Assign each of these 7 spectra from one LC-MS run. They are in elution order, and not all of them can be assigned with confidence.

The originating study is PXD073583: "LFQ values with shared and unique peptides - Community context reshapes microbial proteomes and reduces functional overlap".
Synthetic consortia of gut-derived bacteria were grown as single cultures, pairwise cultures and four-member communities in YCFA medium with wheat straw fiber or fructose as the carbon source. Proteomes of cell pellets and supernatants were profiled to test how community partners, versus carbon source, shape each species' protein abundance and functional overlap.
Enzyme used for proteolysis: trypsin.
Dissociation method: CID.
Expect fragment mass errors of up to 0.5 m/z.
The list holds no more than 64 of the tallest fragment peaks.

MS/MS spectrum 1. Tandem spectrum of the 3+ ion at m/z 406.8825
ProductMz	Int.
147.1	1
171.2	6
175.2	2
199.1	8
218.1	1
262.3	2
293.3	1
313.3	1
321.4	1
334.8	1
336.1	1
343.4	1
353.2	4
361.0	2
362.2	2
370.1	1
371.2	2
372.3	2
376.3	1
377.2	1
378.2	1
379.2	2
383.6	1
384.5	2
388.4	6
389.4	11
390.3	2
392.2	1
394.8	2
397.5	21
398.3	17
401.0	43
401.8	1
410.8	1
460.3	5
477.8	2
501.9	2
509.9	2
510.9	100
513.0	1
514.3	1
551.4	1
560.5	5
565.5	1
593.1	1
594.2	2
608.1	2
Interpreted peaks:
m/z 262.3: y2 +SR
m/z 353.2: y6^2+
m/z 460.3: y8^2+ +VN[+0.9840]
m/z 510.9: y9^2+ +T
m/z 560.5: y10^2+ +V
m/z 199.1: b2 +VV
m/z 501.9: y9-H2O^2+
m/z 171.2: a2
m/z 401.0: parent-H2O^3+
Best hit: VVTVN[+0.9840]GKEESR [95%]

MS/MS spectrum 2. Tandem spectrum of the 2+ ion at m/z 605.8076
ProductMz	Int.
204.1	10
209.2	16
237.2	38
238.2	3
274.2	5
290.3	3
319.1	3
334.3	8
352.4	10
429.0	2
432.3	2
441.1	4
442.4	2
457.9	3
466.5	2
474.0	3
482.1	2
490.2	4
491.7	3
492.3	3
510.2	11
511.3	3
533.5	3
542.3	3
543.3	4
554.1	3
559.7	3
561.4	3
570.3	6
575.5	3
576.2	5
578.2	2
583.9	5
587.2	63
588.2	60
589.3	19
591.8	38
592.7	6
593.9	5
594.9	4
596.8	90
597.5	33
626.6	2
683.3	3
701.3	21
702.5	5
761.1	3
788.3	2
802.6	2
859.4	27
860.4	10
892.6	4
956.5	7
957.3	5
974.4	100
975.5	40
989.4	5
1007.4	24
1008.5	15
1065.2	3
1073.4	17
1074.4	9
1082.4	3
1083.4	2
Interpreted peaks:
m/z 204.1: y2 +GK
m/z 319.1: y3 +N[+0.9840]
m/z 432.3: y4 +I
m/z 701.3: y7 +PAT
m/z 859.4: y9 +GT
m/z 974.4: y10 +D
m/z 1073.4: y11 +V
m/z 237.2: b2 +HV
m/z 510.2: b5 +DGT
m/z 1007.4: b10
m/z 587.2: y6-NH3
m/z 683.3: y7-H2O
m/z 956.5: y10-H2O
m/z 334.3: b3-H2O
m/z 989.4: b10-H2O
m/z 209.2: a2
m/z 596.8: parent-H2O^2+
m/z 511.3: b5 isotope
m/z 702.5: y7 isotope
m/z 860.4: y9 isotope
m/z 975.5: y10 isotope
m/z 1008.5: b10 isotope
m/z 1074.4: y11 isotope
Best hit: HVDGTPATIN[+0.9840]GK [99%]

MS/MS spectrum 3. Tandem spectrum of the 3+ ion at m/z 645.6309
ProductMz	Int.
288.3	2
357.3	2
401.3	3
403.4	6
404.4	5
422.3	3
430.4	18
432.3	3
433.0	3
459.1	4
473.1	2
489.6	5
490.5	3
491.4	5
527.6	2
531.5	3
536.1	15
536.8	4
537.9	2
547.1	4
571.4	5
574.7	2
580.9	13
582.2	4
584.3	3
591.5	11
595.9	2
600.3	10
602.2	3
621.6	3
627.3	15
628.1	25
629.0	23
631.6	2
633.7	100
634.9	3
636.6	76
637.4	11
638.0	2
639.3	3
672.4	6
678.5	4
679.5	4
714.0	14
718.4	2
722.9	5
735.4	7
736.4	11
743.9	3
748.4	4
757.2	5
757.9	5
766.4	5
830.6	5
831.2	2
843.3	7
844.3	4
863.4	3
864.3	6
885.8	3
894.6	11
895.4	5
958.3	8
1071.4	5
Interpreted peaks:
m/z 735.4: y7
m/z 863.4: y8 +Q
m/z 595.9: y11^2+ +VDI
m/z 843.3: b8
m/z 958.3: b9 +D
m/z 1071.4: b10 +I
m/z 536.1: b10^2+
m/z 600.3: b11^2+ +Q
m/z 894.6: b17^2+
m/z 714.0: b14-H2O^2+
m/z 591.5: y5 or b11-H2O^2+
m/z 844.3: b8 isotope
Best hit: NNQTGNDVDIQGSTSQQK as its M+1 isotope [75%]; NNQTGNDVDIQGSTSQQ[+0.9840]K [5%]; NNQTGNDVDIQGSTSQ[+0.9840]QK [5%]

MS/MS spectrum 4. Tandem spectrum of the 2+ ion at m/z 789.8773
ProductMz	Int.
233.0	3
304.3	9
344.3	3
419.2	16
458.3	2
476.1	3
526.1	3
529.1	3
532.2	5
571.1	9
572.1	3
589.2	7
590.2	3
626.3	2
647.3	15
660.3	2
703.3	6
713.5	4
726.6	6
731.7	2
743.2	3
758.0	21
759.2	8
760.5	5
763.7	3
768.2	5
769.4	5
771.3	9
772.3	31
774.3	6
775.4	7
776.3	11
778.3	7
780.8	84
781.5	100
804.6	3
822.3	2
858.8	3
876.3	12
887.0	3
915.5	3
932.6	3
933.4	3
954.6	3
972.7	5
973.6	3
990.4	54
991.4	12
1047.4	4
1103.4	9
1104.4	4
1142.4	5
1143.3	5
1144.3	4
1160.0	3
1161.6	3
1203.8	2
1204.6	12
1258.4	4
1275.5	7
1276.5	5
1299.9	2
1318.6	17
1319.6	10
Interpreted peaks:
m/z 304.3: y2 +ER
m/z 419.2: y3 +N[+0.9840]
m/z 532.2: y4 +L
m/z 647.3: y5 +D
m/z 775.4: y6 +Q
m/z 876.3: y7 +T
m/z 990.4: y8 +N
m/z 1103.4: y9 +L
m/z 1204.6: y10 +T
m/z 1318.6: y11 +N
m/z 476.1: b4
m/z 589.2: b5 +L
m/z 703.3: b6 +N
m/z 932.6: b8 +TQ
m/z 1047.4: b9 +D
m/z 1275.5: b11 +LN[+0.9840]
m/z 571.1: b5-H2O
m/z 915.5: b8-NH3
m/z 1142.4: b10-H2O
m/z 1258.4: b11-NH3
m/z 233.0: a2
m/z 776.3: a7
m/z 780.8: parent-H2O^2+
m/z 590.2: b5 isotope
m/z 991.4: y8 isotope
m/z 1104.4: y9 isotope
m/z 1276.5: b11 isotope
m/z 1319.6: y11 isotope
Best hit: M[+15.9949]INTLNTQDLN[+0.9840]ER [98%]

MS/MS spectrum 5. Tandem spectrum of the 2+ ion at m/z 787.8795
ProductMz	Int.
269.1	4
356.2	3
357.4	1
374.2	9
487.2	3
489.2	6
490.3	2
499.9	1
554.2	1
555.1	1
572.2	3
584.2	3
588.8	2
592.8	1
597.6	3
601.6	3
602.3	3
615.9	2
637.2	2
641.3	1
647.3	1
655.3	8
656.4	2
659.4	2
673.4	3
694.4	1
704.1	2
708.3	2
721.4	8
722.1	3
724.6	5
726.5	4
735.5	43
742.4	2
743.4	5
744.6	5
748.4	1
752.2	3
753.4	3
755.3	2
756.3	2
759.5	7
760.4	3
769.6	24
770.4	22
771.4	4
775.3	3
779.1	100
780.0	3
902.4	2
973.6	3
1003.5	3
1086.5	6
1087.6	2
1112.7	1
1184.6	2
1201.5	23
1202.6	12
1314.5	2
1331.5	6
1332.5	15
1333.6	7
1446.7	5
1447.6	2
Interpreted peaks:
m/z 374.2: y3 +MHS
m/z 489.2: y4 +D
m/z 902.4: y8
m/z 1003.5: y9 +T
m/z 1331.5: y13
m/z 1446.7: y14 +D
m/z 572.2: b6
m/z 673.4: b7 +T
m/z 973.6: b10 +SNV
m/z 1086.5: b11 +I
m/z 1201.5: b12 +D
m/z 1332.5: b13 +M
m/z 735.5: b14^2+ +H
m/z 356.2: y3-H2O
m/z 584.2: y5-H2O
m/z 655.3: b7-H2O
m/z 743.4: b8-NH3
m/z 779.1: parent-H2O^2+
m/z 490.3: y4 isotope
m/z 1087.6: b11 isotope
m/z 1202.6: b12 isotope
m/z 1333.6: b13 isotope
m/z 1447.6: y14 isotope
Best hit: KDGGTLTSNVIDMHS [99%]

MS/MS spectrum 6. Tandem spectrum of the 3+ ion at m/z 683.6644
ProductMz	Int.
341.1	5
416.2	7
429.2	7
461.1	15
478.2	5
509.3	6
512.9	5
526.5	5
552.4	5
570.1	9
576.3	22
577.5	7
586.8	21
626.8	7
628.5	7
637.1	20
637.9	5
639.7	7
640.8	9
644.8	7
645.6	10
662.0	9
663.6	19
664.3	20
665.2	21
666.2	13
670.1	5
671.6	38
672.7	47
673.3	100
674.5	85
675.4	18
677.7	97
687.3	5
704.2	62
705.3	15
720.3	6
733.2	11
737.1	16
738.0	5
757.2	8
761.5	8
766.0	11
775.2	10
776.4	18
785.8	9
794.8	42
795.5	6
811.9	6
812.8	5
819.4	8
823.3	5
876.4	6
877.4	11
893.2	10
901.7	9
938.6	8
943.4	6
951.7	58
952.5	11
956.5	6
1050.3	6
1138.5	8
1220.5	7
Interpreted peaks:
m/z 576.3: y6
m/z 705.3: y7 +Q[+0.9840]
m/z 776.4: y8 +A
m/z 877.4: y9 +T
m/z 644.8: y13^2+
m/z 794.8: y16^2+ +GWG
m/z 951.7: y19^2+ +NAQ
m/z 704.2: b6
m/z 586.8: b11^2+
m/z 637.1: b12^2+ +T
m/z 672.7: b13^2+ +A
m/z 766.0: b15^2+ +Q[+0.9840]G
m/z 823.3: b16^2+ +D
m/z 785.8: y16-H2O^2+
m/z 677.7: parent-H2O^3+
m/z 577.5: y6 isotope
Best hit: FNAQGWGPSNLTAQ[+0.9840]GDSAVK [95%]

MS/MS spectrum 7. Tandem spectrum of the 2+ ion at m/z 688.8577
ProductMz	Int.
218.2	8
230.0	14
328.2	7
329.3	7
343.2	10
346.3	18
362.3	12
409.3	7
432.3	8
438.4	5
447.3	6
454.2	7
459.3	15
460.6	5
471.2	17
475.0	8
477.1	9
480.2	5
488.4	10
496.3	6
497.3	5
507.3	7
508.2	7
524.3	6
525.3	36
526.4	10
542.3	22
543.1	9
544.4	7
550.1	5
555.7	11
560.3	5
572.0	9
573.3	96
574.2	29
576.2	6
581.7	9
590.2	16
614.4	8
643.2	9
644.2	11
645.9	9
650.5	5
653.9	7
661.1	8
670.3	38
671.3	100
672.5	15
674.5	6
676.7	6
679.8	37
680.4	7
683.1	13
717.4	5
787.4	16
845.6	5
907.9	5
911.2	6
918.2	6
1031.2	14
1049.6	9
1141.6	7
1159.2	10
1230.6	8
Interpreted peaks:
m/z 218.2: y2 +AK
m/z 346.3: y3 +Q
m/z 459.3: y4 +I
m/z 787.4: y7 +VNN[+0.9840]
m/z 1049.6: y9 +DF
m/z 525.3: y9^2+
m/z 581.7: y10^2+ +I
m/z 590.2: b5
m/z 918.2: b8 +VNN[+0.9840]
m/z 1031.2: b9 +I
m/z 1230.6: b11 +QA
m/z 572.0: b5-H2O
m/z 1141.6: b10-H2O
m/z 671.3: b6-H2O or y6-NH3
m/z 679.8: parent-H2O^2+
Best hit: DVIDFVNN[+0.9840]IQAK [65%]; DVIDFVN[+0.9840]NIQAK [30%]
The site of the modification is ambiguous.